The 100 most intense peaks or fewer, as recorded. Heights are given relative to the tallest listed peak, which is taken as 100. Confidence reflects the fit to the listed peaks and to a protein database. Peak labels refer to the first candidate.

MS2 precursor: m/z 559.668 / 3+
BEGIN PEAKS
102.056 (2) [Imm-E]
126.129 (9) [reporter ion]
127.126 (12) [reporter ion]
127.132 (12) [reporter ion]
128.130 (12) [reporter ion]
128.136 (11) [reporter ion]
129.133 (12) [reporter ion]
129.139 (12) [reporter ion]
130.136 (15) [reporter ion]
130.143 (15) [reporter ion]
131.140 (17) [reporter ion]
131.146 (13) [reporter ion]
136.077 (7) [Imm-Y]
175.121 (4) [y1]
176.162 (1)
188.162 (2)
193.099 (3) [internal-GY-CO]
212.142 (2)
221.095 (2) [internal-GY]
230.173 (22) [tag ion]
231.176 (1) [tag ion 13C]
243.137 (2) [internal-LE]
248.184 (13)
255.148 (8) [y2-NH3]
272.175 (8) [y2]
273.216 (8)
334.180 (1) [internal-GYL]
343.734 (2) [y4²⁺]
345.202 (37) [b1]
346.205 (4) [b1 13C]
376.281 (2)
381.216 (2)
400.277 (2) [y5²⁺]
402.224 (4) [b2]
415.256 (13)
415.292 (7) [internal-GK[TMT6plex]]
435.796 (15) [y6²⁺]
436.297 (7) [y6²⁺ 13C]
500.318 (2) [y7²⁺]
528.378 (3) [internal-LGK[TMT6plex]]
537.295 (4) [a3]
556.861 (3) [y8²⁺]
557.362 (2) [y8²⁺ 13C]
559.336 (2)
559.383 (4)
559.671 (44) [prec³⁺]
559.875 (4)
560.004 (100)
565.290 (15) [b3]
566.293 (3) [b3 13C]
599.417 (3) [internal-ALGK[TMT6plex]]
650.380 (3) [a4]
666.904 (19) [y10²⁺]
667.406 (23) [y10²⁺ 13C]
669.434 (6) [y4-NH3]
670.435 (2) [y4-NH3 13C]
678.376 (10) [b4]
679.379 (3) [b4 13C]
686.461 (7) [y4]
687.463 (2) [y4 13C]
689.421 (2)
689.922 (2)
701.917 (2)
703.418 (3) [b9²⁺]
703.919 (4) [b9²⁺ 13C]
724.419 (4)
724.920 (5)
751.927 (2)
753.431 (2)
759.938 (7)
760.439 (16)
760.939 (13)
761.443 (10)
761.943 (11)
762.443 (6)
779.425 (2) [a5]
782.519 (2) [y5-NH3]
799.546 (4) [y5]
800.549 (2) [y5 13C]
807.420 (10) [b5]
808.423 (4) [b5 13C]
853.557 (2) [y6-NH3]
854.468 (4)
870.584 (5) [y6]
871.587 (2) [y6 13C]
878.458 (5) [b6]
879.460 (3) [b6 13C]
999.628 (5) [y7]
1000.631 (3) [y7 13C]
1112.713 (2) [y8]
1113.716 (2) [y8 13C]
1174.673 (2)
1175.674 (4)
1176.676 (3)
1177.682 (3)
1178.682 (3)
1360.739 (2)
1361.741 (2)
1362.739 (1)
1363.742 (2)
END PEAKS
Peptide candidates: {"[TMT6plex]-N[Deamidated]GYLEALGK[TMT6plex]PR": "99%"}
Mods: a TMT 6/10/11-plex tag on the N-terminus, deamidation on N1 and a TMT 6/10/11-plex tag on K9; Elemental formula: C70[13C]8H127N17[15N]2O21; Matched intensity: 65%; Bonds covered: 9 of 10; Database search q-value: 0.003; From protein: Band 7 protein (Dhaf_3314, B8G2I2); Protein positions: 192-202; Taxon: Desulfitobacterium hafniense; Measured neutral mass: 1675.982 Da; Residues the ladder does not order: G8-K9

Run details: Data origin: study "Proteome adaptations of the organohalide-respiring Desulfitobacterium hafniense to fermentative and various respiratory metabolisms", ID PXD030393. Sample: Desulfitobacterium hafniense DCB-2. Conditions of this sample: strain: DCB-2; material: cells; extract: OFF-Gel peptide fraction; fraction: 07. The proteins had been digested by trypsin. Data were collected with HCD fragmentation on Orbitrap Fusion Lumos.